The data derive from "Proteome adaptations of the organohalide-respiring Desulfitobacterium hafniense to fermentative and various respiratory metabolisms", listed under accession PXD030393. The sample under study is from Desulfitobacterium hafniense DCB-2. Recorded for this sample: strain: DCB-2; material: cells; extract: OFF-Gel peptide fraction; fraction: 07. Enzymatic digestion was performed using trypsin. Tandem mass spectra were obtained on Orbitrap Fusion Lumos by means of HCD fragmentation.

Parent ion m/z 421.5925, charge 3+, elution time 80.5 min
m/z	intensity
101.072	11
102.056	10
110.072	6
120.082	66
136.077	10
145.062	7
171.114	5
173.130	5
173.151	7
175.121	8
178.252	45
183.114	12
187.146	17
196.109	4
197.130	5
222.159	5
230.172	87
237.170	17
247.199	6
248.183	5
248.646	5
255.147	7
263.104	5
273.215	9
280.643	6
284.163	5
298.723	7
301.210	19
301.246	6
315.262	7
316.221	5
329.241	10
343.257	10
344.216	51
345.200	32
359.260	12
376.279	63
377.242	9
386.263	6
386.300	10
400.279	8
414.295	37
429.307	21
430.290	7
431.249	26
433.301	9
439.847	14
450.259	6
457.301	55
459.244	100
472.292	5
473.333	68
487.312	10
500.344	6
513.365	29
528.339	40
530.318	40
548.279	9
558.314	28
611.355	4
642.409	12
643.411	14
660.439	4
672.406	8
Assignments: y1 376.279, y2 473.333, y2++ 237.170, b1 344.216, b2 457.301, b3 528.339, a1 316.221, a2 429.307, a3 500.344, immonium F 120.082, cleaved tag 230.172
Interpretation: [+229.1629]-NLAFDPK[+229.1629]
Confidence in the match: 80%
Not ruled out: n/a
Observed mass: 1261.756 Da